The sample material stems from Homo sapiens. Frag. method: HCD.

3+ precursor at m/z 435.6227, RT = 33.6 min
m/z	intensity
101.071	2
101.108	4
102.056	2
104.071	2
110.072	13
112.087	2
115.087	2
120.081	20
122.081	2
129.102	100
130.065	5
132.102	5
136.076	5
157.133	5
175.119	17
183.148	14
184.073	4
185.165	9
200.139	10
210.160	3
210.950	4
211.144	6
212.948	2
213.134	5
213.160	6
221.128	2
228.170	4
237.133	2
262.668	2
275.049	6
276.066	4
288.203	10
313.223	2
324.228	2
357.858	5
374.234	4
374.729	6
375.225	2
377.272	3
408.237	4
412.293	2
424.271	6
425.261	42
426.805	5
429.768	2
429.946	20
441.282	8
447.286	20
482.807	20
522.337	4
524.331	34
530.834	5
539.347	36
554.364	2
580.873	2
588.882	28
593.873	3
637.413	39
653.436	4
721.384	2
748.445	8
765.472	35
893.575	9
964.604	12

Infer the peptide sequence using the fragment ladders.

With a charge of 3+, the precursor at m/z 435.6227 amounts to 1303.846 Da as a neutral molecule.

Reading from the C-terminal end, the y series starts at water plus a proton (19.018):
y1 175.119: +156.101 = R
y2 288.203: +113.084 = L/I
y3 425.261: +137.058 = H
y4 524.331: +99.070 = V
y5 637.413: +113.082 = L/I
y6 765.472: +128.059 = Q
y7 893.575: +128.103 = K
y8 964.604: +71.029 = A
Last y ion to MH+: 340.25 = a gap, left open

Beginning at a proton (1.007), read the b ions from the N-terminus:
b2 228.170: +227.163 = a gap, perhaps K + V
b4 412.293: +184.123 = a gap, perhaps A + L/I

Between the cleavages of b 228.170 and y 964.604, by the precursor mass: 113.09 = L/I

What the steps support is [227.163 Da]LAKQLVHLR; they leave the rest open. L is written for L/I.

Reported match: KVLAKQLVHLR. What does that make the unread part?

Gap 227.163 -> KV (227.163)
Calculated mass 1303.845 Da; observed 1303.846 Da.

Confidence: 99%
Assignments: {"175.119": "y1", "288.203": "y2", "425.261": "y3", "213.134": "y3++", "524.331": "y4", "262.668": "y4++", "637.413": "y5", "765.472": "y6", "893.575": "y7", "447.286": "y7++", "964.604": "y8", "482.807": "y8++", "539.347": "y9++", "588.882": "y10++", "228.170": "b2", "412.293": "b4", "408.237": "y3-NH3", "748.445": "y6-NH3", "374.729": "y6-NH3++", "530.834": "y9-NH3++", "210.160": "b2-H2O", "211.144": "b2-NH3", "324.228": "b3-NH3", "101.108": "a1", "429.946": "precursor-NH3+++", "185.165": "internal VL-CO", "200.139": "internal AK", "213.160": "internal VL", "237.133": "internal VH", "313.223": "internal LAK", "441.282": "internal LAKQ", "101.071": "imm Q", "110.072": "imm H", "112.087": "imm R-NH3"}